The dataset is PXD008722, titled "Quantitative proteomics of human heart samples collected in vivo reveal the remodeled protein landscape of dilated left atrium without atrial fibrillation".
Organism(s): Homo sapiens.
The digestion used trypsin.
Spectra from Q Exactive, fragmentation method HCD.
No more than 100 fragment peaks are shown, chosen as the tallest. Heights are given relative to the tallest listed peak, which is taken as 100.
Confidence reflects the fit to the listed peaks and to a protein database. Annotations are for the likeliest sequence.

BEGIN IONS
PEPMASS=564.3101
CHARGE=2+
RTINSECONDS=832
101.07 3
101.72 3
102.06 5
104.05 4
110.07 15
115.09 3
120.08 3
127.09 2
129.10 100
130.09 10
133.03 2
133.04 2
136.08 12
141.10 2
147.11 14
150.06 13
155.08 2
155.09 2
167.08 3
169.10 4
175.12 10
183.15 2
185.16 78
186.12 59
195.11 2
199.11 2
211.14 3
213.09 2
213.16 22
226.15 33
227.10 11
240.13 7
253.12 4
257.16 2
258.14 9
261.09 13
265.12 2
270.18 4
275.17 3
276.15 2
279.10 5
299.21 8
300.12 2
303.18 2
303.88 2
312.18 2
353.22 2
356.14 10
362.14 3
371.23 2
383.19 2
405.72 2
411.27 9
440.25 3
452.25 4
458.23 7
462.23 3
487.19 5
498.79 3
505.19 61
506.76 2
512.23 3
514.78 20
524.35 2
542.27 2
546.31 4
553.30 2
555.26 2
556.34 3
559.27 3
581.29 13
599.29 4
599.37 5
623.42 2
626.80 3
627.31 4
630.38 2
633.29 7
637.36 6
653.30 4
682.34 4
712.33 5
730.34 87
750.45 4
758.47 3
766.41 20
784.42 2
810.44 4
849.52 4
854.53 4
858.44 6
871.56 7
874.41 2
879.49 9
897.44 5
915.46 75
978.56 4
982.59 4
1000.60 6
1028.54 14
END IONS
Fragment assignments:
150.06: y1
279.10: y2
505.19: y4
633.29: y5
730.34: y6
858.44: y7
915.46: y8
458.23: y8 2+
1028.54: y9
514.78: y9 2+
213.16: b2
270.18: b3
623.42: b6
849.52: b8
978.56: b9
261.09: y2-H2O
487.19: y4-H2O
712.33: y6-H2O
897.44: y8-H2O
185.16: a2
186.12: internal-GK
199.11: internal-PE-CO
226.15: internal-KP
227.10: internal-PE
299.21: internal-LGK
356.14: internal-PEE
411.27: internal-GKPK
452.25: internal-PKPE
581.29: internal-PKPEE
102.06: Imm-E
104.05: Imm-M
Peptide: VLGKPKPEEM - near certain
Elemental formula: C50H86N12O15S; Calculated mass: 1126.6056 Da; Precursor mass error: +0.0 ppm; Matched intensity: 61%; Cleavages seen: 8 of 9; From protein: Myosin light chain 4 (MYL4, P12829); Order not fixed by the main ion series: P7-E8